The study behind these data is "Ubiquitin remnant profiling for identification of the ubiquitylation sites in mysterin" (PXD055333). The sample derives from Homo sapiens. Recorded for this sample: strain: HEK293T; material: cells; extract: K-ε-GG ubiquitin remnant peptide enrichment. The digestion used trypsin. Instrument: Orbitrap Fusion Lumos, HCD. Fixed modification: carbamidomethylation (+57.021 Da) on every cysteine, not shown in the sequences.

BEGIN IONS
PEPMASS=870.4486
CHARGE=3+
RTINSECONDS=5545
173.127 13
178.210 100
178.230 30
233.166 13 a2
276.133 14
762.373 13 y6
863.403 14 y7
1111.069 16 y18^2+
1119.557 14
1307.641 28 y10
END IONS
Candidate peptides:
1. LFQTNTELLELTTK(gg)TIEESER | weak, 60%
Neutral mass: 2608.324 Da